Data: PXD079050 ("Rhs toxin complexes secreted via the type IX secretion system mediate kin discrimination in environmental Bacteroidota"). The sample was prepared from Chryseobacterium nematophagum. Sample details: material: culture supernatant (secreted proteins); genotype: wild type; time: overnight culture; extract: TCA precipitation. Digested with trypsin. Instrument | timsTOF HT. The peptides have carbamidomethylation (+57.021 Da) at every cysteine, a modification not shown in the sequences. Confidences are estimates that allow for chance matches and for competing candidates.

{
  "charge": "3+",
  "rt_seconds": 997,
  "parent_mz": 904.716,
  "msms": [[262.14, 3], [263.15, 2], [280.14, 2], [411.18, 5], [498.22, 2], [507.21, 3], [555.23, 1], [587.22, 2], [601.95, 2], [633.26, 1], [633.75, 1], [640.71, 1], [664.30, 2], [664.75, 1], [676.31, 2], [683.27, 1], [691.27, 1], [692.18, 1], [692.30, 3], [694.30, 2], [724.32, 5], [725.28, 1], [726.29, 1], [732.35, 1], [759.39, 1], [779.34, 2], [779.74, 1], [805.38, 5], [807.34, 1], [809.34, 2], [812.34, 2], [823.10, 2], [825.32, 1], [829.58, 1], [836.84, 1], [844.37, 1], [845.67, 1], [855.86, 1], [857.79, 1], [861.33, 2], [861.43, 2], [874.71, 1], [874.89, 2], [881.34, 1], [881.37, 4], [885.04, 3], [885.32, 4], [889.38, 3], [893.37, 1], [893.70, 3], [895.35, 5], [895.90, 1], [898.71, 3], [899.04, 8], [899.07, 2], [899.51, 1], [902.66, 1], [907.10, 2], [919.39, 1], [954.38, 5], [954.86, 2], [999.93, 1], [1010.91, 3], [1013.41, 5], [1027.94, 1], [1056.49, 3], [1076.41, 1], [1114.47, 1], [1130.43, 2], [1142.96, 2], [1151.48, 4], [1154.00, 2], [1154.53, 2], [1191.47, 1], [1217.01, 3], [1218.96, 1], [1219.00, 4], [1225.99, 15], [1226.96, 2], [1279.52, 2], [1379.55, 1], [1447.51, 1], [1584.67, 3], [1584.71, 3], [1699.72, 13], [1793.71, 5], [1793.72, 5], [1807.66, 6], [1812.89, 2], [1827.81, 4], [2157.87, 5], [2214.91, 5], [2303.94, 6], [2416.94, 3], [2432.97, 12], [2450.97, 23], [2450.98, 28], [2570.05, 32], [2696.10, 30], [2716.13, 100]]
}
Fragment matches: b(3) = 280.14; b(4) = 411.18; b(5) = 498.22; y(8) 2+ = 507.21; b(6) = 555.23; y(10) 2+ = 633.26; a(7) = 664.30; b(7) = 692.30; b(13) 2+ = 724.32; y(6) = 725.28; b(8) = 805.38; y(7) = 885.32; parent-H2O 3+ = 898.71; parent-NH3 3+ = 899.04; y(15) 2+ = 954.38; y(16) 2+ = 1010.91; y(8) = 1013.41; b(10) = 1056.49; y(19)-NH3 2+ = 1142.96; y(19) 2+ = 1151.48; y(20) 2+ = 1217.01; b(21) 2+ = 1225.99; y(11) = 1379.55; b(14) = 1584.67; b(15) = 1699.72; y(14) = 1793.71; b(16) = 1827.81; y(17) = 2157.87; y(18) = 2214.91; y(20) = 2432.97; b(21) = 2450.98; y(21) = 2570.05
Interpretation: AAHMSGHLNHNYNHDKCSCTDSR [99%]
Formula: C107H162N40O38S3
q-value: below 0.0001
Observed mass: 2711.126 Da
Residues the ladder does not order: N11-Y12, S18-D21, S22-R23